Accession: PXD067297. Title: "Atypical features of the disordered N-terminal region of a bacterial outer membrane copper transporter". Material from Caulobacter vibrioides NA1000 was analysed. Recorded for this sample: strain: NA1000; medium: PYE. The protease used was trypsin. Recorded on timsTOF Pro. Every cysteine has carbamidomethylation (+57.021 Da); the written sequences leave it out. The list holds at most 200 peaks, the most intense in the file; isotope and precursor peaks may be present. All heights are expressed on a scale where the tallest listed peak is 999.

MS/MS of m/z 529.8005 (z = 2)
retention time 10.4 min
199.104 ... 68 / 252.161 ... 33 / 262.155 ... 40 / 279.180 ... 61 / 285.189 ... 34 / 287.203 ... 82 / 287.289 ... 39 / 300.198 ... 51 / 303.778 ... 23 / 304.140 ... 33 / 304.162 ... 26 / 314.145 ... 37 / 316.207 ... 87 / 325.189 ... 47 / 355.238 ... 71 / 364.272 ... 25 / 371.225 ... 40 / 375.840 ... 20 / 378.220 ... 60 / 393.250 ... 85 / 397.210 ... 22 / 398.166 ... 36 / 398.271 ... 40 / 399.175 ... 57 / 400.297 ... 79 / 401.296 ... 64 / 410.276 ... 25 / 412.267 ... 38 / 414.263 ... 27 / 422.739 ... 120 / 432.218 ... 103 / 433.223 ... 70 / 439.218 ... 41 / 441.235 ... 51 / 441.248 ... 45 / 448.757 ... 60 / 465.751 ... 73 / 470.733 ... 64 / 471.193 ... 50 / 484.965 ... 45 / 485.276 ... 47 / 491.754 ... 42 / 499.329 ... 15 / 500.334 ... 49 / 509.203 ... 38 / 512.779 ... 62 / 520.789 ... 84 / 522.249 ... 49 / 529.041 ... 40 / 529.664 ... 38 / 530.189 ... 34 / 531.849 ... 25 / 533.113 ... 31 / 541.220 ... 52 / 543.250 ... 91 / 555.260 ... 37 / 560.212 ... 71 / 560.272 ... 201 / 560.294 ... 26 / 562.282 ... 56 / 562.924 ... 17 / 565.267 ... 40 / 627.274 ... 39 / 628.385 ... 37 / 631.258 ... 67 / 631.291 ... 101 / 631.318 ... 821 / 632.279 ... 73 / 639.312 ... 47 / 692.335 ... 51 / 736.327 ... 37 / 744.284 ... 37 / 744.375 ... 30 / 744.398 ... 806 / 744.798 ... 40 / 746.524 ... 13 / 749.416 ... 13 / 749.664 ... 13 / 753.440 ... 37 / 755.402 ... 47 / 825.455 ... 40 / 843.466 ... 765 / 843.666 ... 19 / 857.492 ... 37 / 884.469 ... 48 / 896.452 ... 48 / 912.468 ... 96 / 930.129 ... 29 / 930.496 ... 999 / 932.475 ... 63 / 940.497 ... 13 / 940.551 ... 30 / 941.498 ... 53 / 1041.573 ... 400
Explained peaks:
| m/z | ion |
|---|---|
| 304.16 | y2 +ER |
| 432.22 | y3 +Q |
| 560.27 | y4 +Q |
| 631.32 | y5 +A |
| 744.40 | y6 +L |
| 843.47 | y7 +V |
| 930.50 | y8 +S |
| 465.75 | y8++ |
| 499.33 | b5 |
| 378.22 | b7++ +QQ |
| 884.47 | b8 +E |
| 543.25 | y4-NH3 |
| 825.46 | y7-H2O |
| 912.47 | y8-H2O |
| 199.10 | b2-NH3 |
| 410.28 | b4-H2O |
| 287.20 | a3 |
| 520.79 | precursor-H2O++ |
| 371.23 | internal SVLA |
Proposed peptides:
1) KSVLAQQER	secure
Modified residues: none; Precursor mass error: -1.5 ppm; Cleavages seen: 8 of 8; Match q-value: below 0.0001; Protein match: Amino acid transporter (CCNA_00435, A0A0H3C3Q5); Precursor neutral mass: 1057.586 Da